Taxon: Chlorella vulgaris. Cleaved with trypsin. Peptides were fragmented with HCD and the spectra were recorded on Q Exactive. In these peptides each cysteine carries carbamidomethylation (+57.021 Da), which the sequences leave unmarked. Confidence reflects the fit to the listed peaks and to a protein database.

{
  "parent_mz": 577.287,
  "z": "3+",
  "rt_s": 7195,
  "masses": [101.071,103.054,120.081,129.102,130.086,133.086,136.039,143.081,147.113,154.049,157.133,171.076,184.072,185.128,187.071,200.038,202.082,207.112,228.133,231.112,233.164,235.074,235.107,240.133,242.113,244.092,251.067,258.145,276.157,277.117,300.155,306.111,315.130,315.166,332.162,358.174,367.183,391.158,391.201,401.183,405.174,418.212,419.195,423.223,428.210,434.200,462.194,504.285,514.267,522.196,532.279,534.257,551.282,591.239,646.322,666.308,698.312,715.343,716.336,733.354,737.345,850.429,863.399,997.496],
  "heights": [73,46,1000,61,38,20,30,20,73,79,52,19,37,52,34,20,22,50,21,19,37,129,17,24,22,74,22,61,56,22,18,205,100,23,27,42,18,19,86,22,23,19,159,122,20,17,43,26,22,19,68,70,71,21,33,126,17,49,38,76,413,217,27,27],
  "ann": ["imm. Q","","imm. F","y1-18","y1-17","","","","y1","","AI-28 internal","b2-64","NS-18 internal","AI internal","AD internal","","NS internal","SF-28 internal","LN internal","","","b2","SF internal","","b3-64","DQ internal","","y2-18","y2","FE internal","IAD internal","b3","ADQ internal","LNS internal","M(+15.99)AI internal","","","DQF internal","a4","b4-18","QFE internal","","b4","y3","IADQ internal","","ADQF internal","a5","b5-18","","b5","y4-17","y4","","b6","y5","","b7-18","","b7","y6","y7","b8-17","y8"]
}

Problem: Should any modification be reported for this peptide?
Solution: Yes. What should be reported: oxidation on M2.

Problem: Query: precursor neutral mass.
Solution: Computed: 1728.839 Da. Method: (m/z − 1.00728) × 3.

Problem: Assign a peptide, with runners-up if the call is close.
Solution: SM(+15.99)AILNSFIADQFEK (high)

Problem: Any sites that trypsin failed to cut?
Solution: No missed cleavages.

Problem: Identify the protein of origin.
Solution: Histone H2B (D9Q98_007394, A0A9D4TLG0), residues 57 to 71 (not unique: other genes encoding it, 1).